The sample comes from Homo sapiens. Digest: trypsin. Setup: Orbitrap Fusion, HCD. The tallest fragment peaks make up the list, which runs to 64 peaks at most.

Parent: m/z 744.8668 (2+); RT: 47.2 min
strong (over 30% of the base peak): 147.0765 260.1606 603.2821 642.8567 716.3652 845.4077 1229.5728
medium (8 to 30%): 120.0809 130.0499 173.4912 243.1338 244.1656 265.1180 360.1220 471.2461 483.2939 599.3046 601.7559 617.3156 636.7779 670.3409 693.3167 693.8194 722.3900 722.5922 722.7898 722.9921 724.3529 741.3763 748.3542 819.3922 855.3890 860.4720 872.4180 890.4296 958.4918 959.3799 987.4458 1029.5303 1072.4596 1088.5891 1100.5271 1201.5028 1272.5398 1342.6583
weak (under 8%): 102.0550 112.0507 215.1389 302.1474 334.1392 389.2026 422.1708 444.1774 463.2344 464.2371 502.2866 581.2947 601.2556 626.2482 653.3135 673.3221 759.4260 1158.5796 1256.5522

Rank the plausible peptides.
ELENLAAMDLELQ
Chance of being right: 0.95
Not ruled out: n/a

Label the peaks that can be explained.
y1 (147.0765), y2 (260.1606), b11 (1229.5728), y7 (819.3922), y6 (748.3542), y1-NH3 (130.0499), b6 (670.3409), b8 (872.4180), b7 (741.3763), y5 (617.3156), b5 (599.3046), b2 (243.1338), y8 (890.4296), b10 (1100.5271), b7-NH3 (724.3529), b12 (1342.6583), b9 (987.4458), b8-NH3 (855.3890), internal DLEL (471.2461), a1 (102.0550), a2 (215.1389), y3 (389.2026), b5-H2O (581.2947), y4 (502.2866), b6-NH3 (653.3135)

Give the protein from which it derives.
Secretogranin-1 (CHGB, P05060), residues 655 to 667.

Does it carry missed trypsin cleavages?
Missed cleavages: none.

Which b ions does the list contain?
b2, b5, b6, b7, b8, b9, b10, b11 and b12.

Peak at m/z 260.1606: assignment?
m/z 260.1606 corresponds to y2, i.e. the last 2 residues (LQ), charge 1+.